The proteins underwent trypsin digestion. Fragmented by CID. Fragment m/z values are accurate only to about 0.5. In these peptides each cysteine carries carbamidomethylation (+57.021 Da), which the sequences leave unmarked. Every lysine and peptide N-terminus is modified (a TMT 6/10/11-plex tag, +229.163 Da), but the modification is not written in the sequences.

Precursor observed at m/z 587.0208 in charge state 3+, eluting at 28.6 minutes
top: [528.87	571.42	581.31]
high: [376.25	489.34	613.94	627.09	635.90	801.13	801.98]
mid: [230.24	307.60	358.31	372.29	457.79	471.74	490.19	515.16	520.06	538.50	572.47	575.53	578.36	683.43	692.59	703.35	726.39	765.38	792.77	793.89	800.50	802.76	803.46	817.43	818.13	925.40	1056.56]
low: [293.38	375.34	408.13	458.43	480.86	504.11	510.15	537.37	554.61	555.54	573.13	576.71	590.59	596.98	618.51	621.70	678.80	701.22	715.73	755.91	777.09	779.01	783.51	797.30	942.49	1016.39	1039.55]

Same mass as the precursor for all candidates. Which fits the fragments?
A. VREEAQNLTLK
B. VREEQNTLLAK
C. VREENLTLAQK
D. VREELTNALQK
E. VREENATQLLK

Candidate A: VREEAQNLTLK. Matches among the b and y ions: 18 for A, 8 for B, 10 for C, 11 for D and 11 for E.

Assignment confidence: 99%
What each peak is: 372.29 b4^2 | 376.25 y1 | 471.74 b6^2 | 489.34 y2 | 490.19 y2 isotope | 528.87 b7^2 | 581.31 parent-H2O^3 | 627.09 b9-H2O^2 | 635.90 b9^2 | 683.43 b10-H2O^2 | 703.35 y4 | 726.39 b4-NH3 | 817.43 y5 | 942.49 b6 | 1056.56 b7